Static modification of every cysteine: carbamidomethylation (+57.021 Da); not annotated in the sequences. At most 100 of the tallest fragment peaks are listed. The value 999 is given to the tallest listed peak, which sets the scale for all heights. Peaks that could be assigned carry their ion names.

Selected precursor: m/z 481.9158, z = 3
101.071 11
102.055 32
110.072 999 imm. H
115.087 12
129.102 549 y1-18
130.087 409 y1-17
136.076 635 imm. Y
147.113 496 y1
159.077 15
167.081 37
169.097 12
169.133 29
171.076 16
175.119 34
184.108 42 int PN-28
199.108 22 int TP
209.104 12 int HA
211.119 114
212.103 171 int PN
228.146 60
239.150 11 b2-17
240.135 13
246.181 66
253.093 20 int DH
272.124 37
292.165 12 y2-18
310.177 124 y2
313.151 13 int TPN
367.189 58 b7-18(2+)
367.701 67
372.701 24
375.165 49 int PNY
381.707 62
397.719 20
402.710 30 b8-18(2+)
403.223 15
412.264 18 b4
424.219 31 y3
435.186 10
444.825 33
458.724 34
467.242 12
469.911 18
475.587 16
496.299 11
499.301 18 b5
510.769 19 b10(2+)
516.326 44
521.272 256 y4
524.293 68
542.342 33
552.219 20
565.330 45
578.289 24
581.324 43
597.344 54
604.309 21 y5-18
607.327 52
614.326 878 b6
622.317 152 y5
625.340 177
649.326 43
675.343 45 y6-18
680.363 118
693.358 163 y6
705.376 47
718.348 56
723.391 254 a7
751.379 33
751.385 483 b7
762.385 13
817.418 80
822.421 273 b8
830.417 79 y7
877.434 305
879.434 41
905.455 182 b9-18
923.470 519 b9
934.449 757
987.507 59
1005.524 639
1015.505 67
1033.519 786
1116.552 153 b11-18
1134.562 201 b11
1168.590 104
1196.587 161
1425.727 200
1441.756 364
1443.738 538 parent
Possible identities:
#1 RVVGSDHATPNYK (near certain)
PTMs: none; Elemental formula: C62H98N20O20; Calculated mass: 1442.7266 Da; Mass error: -0.7 ppm; Matched intensity: 60%; Backbone bonds with an ion: 9 of 12; Protein: Acetyl-CoA carboxylase, putative (Tb08.10K10.720, Q57YR7); Specificity: one end was not made by the enzyme; Order not fixed by the main ion series: R1-G4

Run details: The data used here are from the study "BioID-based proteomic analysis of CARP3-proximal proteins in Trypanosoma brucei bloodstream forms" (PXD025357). Species: Trypanosoma brucei. The sample: material: cells; time: bloodstream form. Digestion protease: trypsin. MS/MS acquired on Q Exactive. Fragments with a clear isotope pattern were recalculated as singly charged ions.